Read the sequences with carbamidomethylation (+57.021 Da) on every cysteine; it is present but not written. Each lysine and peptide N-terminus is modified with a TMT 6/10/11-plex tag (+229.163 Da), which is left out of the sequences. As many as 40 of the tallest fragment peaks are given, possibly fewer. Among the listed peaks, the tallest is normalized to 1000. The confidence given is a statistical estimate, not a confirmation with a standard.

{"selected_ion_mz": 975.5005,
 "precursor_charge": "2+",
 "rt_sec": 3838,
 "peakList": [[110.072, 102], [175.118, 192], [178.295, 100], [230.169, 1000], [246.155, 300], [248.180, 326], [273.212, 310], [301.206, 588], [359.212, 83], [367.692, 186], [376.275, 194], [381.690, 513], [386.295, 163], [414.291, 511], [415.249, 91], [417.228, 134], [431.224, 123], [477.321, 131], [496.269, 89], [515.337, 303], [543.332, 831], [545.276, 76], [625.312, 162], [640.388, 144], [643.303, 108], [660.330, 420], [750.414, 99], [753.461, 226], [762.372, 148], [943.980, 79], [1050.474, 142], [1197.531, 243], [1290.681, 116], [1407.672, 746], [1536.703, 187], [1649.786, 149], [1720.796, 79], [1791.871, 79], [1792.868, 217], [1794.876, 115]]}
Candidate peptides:
1. ALEPIFSSSEPTSEAR 0.99
PTMs: only the fixed ones | Molecular formula: C82[13C]4H137N20[15N]O30 | Theoretical neutral mass: 1948.9945 Da | Intensity explained: 68% | Taxon: Mus musculus | Cleavage: one end was not made by the enzyme
Fragment matches: y1 175.12, intact tag 230.17, y2 246.16, a1 273.21, b1 301.21, a2 386.30, b2 414.29, a3 515.34, b3 543.33, b4 640.39, y6-NH3 643.30, y6 660.33, b5 753.46, y10 1050.47, y11 1197.53, b10 1290.68, y13 1407.67, y14 1536.70, y15 1649.79

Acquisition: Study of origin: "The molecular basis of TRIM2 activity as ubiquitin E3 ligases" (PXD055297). Organisms in this study: Homo sapiens and Mus musculus. Experimental condition: method: TMT isobaric labelling, high pH reversed-phase fractionation, nanoLC-MS/MS DDA; fraction: fraction 10. For digestion, trypsin was used. Fragmentation | HCD.